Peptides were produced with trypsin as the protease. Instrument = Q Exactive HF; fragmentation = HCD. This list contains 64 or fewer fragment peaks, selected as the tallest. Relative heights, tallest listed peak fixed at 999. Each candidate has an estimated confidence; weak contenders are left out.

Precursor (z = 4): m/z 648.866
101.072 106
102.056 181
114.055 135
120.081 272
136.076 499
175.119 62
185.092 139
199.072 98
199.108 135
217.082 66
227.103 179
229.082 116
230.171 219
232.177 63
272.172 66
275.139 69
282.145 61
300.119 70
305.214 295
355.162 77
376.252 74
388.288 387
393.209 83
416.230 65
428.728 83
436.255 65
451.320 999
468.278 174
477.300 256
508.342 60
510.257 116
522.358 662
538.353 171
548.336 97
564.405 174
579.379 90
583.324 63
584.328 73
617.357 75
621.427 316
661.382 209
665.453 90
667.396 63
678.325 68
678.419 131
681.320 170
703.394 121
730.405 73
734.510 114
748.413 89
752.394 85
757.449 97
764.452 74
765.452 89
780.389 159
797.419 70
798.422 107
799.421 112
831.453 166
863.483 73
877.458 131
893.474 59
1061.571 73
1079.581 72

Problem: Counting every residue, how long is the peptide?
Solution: The peptide has 19 residues.

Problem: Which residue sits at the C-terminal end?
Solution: Lysine, K.

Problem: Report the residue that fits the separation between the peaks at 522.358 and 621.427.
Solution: The gap equals 99.069 and corresponds to valine (V), which has a residue mass of 99.068.

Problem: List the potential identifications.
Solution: (ac)-ADK(tmtpro)SETTPPSIDGNVLVAK(tmtpro)
P(correct): 0.99
Next best: -

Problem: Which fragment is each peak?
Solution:
| m/z | ion |
|---|---|
| 451.32 | y1 +K(tmtpro) |
| 522.36 | y2 +A |
| 621.43 | y3 +V |
| 734.51 | y4 +L |
| 757.45 | y12++ |
| 114.06 | b1 +(ac)-A |
| 229.08 | b2 +D |
| 661.38 | b3 +K(tmtpro) |
| 748.41 | b4 +S |
| 877.46 | b5 +E |
| 730.41 | b4-H2O |
| 282.15 | int(PPS) |
| 510.26 | int(PPSID) |
| 102.06 | Imm-E |
| 305.21 | tag ion |

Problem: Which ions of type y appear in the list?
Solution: y1, y2, y3, y4 and y12.

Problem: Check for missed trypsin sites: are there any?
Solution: Cleavage did not occur after K3; the total is 1.

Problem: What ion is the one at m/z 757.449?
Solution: At m/z 757.449 the ion is y12++, which denotes the last 12 residues (PPSIDGNVLVAK), charge 2+.

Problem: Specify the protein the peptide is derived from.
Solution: 2-hydroxyacyl-CoA lyase (HACL, Q9LF46), residues 2 to 20; number of other genes with the same peptide: 2.